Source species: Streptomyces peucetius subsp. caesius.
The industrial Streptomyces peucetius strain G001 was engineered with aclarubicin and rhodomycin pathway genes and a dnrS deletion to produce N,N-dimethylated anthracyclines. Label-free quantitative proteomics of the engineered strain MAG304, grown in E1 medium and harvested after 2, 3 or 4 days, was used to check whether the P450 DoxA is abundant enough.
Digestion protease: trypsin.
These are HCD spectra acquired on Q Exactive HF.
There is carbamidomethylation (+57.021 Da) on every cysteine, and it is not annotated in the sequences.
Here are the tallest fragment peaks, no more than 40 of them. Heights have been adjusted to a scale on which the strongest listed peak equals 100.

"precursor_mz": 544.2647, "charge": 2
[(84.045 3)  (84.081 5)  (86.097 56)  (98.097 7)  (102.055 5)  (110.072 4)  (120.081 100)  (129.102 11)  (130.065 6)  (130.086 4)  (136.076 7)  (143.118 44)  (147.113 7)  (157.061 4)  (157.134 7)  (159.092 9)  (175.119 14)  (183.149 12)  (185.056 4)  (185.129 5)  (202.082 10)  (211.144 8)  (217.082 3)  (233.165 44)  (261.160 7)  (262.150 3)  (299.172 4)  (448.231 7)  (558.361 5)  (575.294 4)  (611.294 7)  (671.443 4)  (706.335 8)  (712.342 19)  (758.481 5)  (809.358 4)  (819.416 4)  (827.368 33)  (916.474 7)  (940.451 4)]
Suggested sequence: FLDTYWSR (99%)
Modifications: none; Formula: C52H70N12O14; Calculated mass: 1086.5134 Da; Precursor mass error: +1.3 ppm; Bond coverage: 7 of 7; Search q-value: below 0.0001; Source protein: Acetyl-coenzyme A synthetase (acs, A0ABY6I953); Taxon: Streptomyces peucetius; Neutral mass: 1086.515 Da; Stretches of unproven order: none
Marked peaks: 86.097 L/I immonium, 120.081 F immonium, 136.076 Y immonium, 159.092 W immonium, 175.119 y1, 217.082 int DT, 233.165 a2, 261.160 b2, 262.150 y2, 448.231 y3, 611.294 y4, 712.342 y5, 809.358 y6-H2O, 827.368 y6, 940.451 y7